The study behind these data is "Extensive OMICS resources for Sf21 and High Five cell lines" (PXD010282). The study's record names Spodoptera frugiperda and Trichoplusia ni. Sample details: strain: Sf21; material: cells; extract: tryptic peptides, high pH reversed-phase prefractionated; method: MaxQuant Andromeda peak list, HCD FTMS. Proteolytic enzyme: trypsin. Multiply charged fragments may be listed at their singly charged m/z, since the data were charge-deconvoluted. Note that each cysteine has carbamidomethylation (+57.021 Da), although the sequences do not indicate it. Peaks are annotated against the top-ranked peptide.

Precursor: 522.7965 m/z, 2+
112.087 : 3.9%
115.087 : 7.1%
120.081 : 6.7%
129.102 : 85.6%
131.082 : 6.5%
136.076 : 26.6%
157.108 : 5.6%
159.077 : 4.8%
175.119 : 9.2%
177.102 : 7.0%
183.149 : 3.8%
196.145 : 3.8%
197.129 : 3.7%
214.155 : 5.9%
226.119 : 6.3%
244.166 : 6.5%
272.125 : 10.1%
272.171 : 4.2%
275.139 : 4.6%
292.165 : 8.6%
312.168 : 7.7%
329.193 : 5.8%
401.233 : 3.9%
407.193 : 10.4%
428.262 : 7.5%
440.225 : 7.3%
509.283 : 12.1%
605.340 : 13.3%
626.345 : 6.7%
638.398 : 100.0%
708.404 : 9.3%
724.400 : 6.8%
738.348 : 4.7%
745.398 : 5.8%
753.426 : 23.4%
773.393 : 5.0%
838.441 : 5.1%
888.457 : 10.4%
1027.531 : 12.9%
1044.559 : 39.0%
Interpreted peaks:
| m/z | ion |
|---|---|
| 175.12 | y1 |
| 272.17 | y2 |
| 329.19 | y3 |
| 428.26 | y4 |
| 638.40 | y6 |
| 753.43 | y7 |
| 292.17 | b2 |
| 407.19 | b3 |
| 157.11 | y1-H2O |
| 312.17 | y3-NH3 |
| 275.14 | b2-NH3 |
| 112.09 | imm. R-NH3 |
| 136.08 | imm. Y |
Matches:
1. YKDPIVGPR, 0.99
Modified residues: none; Theoretical neutral mass: 1043.5764 Da; Measured neutral mass: 1043.578 Da; Residues whose order the peaks leave open: Y1-K2, P4-I5